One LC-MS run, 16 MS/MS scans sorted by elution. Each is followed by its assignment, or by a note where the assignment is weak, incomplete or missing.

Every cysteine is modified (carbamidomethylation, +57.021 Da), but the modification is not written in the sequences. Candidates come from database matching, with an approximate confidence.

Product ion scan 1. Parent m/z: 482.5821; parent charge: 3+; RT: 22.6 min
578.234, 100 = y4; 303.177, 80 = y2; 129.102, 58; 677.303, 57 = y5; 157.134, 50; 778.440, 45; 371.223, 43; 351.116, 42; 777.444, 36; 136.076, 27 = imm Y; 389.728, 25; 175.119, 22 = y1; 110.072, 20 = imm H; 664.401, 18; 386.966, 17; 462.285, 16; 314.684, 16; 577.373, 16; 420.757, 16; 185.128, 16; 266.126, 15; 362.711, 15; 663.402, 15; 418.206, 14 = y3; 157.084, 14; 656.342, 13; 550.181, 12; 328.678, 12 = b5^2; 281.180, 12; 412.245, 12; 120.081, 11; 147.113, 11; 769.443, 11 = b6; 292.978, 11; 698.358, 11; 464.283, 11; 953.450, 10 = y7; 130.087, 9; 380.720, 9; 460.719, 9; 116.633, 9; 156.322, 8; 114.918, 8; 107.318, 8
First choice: VKHQYLVCDQR (confident, 99%)
Modified residues: only the fixed ones
Matched intensity: 36%
Bond coverage: 7 of 10
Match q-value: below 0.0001
Protein: ATP-dependent RNA helicase (BATR1942_01310, A0ABM5LTU3)
Measured neutral mass: 1444.724 Da

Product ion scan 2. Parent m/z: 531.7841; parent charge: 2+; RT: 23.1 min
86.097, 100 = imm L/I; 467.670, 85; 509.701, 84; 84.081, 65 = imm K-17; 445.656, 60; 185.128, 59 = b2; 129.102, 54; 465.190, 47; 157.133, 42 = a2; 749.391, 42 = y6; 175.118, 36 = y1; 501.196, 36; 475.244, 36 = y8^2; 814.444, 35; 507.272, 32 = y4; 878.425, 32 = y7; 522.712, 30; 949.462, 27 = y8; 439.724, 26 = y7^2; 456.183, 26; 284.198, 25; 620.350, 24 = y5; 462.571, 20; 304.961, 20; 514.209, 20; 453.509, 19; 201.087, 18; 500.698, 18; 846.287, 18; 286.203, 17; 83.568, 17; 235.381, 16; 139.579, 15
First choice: IAEEIGM(ox)KR (confident, 99%)
Modified residues: oxidation on M7
Matched intensity: 43%
Bond coverage: 6 of 8
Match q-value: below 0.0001
Protein: Ribonuclease J (rnj, A0ABN3ZBL5)
Measured neutral mass: 1061.554 Da

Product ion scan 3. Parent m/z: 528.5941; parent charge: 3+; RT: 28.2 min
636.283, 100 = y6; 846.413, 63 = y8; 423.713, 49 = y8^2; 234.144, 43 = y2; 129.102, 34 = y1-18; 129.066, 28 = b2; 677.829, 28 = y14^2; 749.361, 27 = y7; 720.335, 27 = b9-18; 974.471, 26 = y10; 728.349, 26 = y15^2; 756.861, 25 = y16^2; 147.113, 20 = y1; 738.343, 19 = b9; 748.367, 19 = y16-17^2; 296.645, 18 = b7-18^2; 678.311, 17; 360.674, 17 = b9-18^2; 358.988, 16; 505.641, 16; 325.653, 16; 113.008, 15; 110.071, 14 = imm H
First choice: AGTSGVHGAPLGSEESK (confident, 99%)
Modified residues: none
Matched intensity: 88%
Bond coverage: 9 of 16
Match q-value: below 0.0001
Protein: Transketolase (BATR1942_06975, A0ABM5LWU4)
Measured neutral mass: 1582.760 Da

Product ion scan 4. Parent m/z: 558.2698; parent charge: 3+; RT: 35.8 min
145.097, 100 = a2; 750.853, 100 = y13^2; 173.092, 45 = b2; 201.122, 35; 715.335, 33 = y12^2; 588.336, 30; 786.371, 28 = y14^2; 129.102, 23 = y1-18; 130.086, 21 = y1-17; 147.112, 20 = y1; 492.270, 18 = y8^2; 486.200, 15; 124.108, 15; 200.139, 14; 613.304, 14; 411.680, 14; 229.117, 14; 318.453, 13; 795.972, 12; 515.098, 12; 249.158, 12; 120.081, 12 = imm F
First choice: TAASDDEHGRFPIEK (probable, 90%)
Modified residues: none
Matched intensity: 67%
Bond coverage: 5 of 14
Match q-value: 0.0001
Protein: Acyl-CoA dehydrogenase (BATR1942_20990, A0ABM5M4N5)
Measured neutral mass: 1671.788 Da

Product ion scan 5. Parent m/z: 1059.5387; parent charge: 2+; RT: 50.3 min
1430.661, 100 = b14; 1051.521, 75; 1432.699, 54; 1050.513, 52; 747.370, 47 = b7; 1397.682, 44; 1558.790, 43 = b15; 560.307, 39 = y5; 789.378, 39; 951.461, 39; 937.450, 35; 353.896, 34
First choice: GAIYEGRPNGMNAVKNEVAK (possible, 60%)
Measured neutral mass: 2117.063 Da

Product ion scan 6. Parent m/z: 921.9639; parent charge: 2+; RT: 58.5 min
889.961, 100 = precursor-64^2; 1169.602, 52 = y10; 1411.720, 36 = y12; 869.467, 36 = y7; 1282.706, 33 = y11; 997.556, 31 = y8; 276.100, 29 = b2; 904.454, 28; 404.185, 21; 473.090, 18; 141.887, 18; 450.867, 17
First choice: M(ox)QGVEIGDKHVEVMVR (probable, 90%)
Modified residues: oxidation on M1
Matched intensity: 76%
Bond coverage: 6 of 15
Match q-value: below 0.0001
Protein: DNA-directed RNA polymerase subunit beta' (rpoC, A0ABM5M3F4)
Measured neutral mass: 1841.913 Da

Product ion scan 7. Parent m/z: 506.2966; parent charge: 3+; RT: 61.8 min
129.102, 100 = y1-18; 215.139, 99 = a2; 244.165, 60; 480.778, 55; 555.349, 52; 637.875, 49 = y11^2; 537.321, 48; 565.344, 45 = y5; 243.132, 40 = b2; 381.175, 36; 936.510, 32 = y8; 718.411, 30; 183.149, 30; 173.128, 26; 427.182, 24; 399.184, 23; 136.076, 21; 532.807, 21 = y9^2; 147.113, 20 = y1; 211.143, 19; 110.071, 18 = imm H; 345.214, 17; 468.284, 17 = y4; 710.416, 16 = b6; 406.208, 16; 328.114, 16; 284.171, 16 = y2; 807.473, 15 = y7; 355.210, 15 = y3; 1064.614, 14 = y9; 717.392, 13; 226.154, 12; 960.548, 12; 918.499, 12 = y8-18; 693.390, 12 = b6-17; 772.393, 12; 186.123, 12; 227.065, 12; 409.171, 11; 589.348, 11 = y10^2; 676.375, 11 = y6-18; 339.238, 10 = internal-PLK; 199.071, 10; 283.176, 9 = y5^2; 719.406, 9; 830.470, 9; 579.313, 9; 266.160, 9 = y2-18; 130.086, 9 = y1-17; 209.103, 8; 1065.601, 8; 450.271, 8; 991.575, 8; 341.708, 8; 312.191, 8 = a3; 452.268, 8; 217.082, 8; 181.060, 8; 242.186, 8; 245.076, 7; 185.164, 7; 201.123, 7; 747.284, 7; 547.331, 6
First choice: IEPLKEIEPIAHK (confident, 99%)
Modified residues: none
Matched intensity: 46%
Bond coverage: 10 of 12
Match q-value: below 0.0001
Protein: Probable glycine dehydrogenase (decarboxylating) subunit 1 (gcvPA, A0ABN3ZAU8)
Measured neutral mass: 1515.868 Da
Looks chimeric with: EDTVIGGKYPITPK [z=3] - 244.165 -> y2, 245.076 -> b2, 345.214 -> y3, 555.349 -> y5, 718.411 -> y6, 960.548 -> y9

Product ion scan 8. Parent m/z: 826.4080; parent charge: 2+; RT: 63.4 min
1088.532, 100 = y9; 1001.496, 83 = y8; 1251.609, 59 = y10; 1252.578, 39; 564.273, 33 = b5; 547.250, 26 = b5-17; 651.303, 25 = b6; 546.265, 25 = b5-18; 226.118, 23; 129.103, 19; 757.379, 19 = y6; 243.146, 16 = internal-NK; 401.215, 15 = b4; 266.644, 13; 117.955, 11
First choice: TGNKYSPFPEELNR (probable, 90%)
Modified residues: none
Matched intensity: 79%
Bond coverage: 4 of 13
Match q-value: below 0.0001
Protein: UDP-N-acetylglucosamine 2-epimerase (non-hydrolyzing) (BATR1942_15730, A0ABM5M1R5)
Measured neutral mass: 1650.801 Da

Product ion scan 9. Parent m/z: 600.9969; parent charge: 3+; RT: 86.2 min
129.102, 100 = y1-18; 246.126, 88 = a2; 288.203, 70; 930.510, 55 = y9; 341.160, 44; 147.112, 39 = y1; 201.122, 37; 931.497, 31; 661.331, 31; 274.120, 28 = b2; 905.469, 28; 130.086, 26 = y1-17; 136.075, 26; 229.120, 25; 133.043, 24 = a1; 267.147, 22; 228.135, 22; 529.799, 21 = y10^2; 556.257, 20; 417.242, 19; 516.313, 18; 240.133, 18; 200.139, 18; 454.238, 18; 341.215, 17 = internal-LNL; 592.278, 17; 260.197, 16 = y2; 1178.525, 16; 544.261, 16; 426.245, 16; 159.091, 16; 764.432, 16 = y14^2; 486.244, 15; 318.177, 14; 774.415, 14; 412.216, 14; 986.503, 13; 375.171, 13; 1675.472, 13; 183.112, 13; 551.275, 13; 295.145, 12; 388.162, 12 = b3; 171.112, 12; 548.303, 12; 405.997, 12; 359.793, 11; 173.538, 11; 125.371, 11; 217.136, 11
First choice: CLNLLEKPNGGTIMIK (probable, 90%)
Modified residues: only the fixed ones
Matched intensity: 37%
Bond coverage: 6 of 15
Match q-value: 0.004
Protein: High affinity arginine ABC transporter (ATP-binding protein) (BATR1942_10290, A0ABM5LYL3)
Measured neutral mass: 1799.969 Da

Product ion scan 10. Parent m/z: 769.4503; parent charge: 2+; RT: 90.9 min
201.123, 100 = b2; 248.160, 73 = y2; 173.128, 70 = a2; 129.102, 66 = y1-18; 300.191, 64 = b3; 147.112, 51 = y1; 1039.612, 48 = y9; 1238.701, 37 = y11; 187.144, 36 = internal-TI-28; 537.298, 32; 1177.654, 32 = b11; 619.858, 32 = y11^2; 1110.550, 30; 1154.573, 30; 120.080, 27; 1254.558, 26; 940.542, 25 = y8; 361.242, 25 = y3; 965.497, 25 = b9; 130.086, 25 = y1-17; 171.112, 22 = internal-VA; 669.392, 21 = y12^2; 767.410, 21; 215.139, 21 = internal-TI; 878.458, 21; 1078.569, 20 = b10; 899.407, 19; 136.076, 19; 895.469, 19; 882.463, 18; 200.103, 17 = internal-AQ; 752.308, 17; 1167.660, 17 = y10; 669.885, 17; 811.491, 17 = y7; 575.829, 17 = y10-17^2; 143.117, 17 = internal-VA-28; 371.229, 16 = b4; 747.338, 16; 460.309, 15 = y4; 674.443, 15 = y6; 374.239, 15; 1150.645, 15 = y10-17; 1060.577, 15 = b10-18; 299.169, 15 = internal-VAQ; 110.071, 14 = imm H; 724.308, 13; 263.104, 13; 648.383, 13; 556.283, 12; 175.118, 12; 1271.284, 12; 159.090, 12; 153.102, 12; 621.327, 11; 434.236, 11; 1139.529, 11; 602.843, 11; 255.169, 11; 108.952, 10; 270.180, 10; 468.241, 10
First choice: SLVAQVEHTIVITK (confident, 99%)
Modified residues: none
Matched intensity: 66%
Bond coverage: 12 of 13
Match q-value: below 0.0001
Protein: Methionine aminopeptidase (map, A0ABN3Z8L6)
Measured neutral mass: 1536.886 Da

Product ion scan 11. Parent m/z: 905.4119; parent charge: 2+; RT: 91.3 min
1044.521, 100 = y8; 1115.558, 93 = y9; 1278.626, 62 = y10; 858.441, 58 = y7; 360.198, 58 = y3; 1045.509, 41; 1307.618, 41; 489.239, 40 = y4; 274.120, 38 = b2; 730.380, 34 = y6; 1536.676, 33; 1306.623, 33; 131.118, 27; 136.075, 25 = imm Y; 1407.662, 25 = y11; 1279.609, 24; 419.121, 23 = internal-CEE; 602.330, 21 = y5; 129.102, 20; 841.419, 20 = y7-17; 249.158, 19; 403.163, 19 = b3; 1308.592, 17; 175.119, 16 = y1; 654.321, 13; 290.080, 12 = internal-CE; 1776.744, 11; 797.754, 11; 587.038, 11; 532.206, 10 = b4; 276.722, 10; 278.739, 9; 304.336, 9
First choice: LCEEYAWQQIEGQR (confident, 99%)
Modified residues: only the fixed ones
Matched intensity: 66%
Bond coverage: 11 of 13
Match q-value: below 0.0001
Protein: Isoleucine--tRNA ligase (ileS, A0ABM5LW45)
Measured neutral mass: 1808.809 Da

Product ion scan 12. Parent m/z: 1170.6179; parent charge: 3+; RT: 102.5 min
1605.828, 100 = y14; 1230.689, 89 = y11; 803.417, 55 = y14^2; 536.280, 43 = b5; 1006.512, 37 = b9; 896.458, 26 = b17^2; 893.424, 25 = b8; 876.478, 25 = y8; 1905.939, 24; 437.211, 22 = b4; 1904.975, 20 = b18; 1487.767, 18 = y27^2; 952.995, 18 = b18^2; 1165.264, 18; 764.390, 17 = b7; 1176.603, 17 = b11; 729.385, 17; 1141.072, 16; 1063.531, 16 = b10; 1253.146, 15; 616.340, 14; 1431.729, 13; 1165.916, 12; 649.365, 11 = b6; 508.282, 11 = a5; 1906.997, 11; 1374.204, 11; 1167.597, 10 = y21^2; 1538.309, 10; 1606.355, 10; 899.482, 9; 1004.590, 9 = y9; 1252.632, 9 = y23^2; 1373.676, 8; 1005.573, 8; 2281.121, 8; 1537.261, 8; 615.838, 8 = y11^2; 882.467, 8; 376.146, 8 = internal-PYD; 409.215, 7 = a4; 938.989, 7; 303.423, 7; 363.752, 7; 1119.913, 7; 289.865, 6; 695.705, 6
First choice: VAEHVLDEIGITSNKNAIPYDPEKPFVTSGIR (probable, 90%)
Modified residues: none
Matched intensity: 70%
Bond coverage: 13 of 31
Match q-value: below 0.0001
Protein: Serine hydroxymethyltransferase (glyA, A0ABM5M243)
Measured neutral mass: 3508.832 Da

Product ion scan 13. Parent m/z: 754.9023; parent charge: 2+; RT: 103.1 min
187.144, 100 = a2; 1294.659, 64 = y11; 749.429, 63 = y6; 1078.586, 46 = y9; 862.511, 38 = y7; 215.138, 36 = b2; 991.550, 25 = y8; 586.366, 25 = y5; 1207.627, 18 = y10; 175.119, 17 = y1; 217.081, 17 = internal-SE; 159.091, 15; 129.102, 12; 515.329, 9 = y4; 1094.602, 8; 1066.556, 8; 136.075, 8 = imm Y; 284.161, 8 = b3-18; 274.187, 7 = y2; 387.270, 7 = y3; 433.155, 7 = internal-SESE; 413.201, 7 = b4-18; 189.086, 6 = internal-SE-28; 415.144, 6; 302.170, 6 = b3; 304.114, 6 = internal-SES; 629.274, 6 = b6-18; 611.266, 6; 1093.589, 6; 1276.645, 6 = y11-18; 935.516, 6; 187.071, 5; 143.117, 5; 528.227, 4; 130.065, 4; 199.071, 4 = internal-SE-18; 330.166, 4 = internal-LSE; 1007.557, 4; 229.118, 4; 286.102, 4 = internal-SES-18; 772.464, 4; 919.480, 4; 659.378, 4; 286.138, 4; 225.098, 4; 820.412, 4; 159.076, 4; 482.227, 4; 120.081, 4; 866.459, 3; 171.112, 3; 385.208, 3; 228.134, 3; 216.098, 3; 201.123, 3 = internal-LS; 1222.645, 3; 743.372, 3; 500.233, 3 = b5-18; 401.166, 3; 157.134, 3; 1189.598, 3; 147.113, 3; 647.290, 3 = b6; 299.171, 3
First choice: TLSESEIYAQLVR (confident, 99%)
Modified residues: none
Matched intensity: 77%
Bond coverage: 11 of 12
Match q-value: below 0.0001
Protein: Intracellular serine protease (BATR1942_04315, A0ABM5LVQ0)
Measured neutral mass: 1507.790 Da

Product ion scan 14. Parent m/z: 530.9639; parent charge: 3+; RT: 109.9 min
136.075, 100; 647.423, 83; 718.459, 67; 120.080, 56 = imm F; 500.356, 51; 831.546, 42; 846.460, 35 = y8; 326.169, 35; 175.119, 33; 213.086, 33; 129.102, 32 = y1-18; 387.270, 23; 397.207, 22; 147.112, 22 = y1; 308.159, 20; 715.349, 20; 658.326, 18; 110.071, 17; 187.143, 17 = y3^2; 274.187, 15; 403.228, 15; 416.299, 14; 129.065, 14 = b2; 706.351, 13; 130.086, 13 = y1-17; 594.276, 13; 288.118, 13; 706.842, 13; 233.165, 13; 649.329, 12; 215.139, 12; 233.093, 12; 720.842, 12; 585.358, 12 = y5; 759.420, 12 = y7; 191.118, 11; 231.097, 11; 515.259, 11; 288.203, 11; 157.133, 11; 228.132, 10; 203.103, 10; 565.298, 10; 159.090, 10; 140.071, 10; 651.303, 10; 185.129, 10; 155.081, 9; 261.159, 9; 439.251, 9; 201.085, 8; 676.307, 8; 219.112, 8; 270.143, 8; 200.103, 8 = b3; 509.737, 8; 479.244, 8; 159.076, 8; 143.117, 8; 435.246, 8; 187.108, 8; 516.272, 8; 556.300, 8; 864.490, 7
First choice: GAAFISVVSSSPDLLK (probable, 90%)
Modified residues: none
Matched intensity: 18%
Bond coverage: 7 of 15
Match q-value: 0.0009
Protein: Aminopeptidase (BATR1942_04990, A0ABM5LW09)
Measured neutral mass: 1589.870 Da
Looks chimeric with: ETLAFLIVR [z=2] - 175.119 -> y1, 231.097 -> b2, 274.187 -> y2, 387.270 -> y3, 500.356 -> y4, 647.423 -> y5, 718.459 -> y6, 831.546 -> y7

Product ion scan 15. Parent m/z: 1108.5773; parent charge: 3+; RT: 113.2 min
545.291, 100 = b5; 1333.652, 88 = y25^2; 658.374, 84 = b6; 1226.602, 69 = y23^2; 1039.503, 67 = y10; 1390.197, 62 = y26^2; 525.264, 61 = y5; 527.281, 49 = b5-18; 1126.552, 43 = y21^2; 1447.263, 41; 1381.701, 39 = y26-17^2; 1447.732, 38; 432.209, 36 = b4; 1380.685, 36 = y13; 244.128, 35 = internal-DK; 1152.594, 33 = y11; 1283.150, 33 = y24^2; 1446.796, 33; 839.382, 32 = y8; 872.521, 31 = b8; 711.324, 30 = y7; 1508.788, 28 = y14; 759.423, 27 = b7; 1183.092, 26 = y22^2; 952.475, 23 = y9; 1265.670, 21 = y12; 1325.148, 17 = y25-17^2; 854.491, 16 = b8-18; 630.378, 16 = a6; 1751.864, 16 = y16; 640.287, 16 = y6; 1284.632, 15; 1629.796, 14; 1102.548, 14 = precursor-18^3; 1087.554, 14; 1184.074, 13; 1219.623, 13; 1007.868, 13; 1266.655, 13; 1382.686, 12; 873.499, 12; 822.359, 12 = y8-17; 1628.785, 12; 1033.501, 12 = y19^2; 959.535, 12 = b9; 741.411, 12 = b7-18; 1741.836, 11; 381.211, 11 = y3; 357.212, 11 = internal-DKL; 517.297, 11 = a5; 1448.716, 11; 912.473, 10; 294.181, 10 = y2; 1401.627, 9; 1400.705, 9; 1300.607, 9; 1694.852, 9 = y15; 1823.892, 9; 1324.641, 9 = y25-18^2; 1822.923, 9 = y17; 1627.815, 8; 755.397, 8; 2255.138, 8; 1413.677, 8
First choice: STDKLITLSIGENEAGWKDLLSIQADGSSFK (confident, 99%)
Modified residues: none
Matched intensity: 78%
Bond coverage: 23 of 30
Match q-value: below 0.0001
Protein: Acyl-coenzyme A synthetase (BATR1942_12515, A0ABM5LZX6)
Measured neutral mass: 3322.710 Da

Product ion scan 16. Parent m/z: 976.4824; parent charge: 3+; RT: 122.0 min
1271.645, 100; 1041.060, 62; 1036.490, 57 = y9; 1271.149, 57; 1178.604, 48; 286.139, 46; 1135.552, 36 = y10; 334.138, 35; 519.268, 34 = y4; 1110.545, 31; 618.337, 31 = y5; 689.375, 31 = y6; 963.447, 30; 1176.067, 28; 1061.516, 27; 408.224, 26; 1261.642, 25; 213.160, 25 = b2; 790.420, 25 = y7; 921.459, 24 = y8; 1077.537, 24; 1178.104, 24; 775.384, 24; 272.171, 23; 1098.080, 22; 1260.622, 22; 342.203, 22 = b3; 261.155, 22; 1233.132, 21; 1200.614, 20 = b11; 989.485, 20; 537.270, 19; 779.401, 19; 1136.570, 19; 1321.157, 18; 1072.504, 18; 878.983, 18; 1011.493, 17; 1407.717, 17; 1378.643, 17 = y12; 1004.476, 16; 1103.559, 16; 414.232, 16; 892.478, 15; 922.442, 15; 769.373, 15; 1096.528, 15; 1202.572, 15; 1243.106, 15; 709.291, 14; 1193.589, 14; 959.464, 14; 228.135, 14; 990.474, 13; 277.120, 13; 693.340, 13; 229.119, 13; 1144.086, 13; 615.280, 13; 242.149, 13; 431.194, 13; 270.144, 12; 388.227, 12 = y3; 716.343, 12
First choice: LVEVQQTSAMLTTFNEVDMTAVMNVR (probable, 90%)
Modified residues: none
Matched intensity: 22%
Bond coverage: 12 of 25
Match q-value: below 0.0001
Protein: Dihydrolipoyllysine-residue succinyltransferase component of 2-oxoglutarate dehydrogenase complex (BATR1942_08350, A0ABM5LXY8)
Measured neutral mass: 2926.425 Da

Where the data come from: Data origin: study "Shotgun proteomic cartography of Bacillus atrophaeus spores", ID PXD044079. The sample was sourced from Bacillus atrophaeus ATCC 9372. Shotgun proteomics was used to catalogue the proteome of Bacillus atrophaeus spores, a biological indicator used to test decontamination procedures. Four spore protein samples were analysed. Experimental condition: strain: ATCC 9372; material: spores; extract: SDS-PAGE single band, trypsin digest. Proteins were digested with trypsin. Source instrument: Q Exactive HF.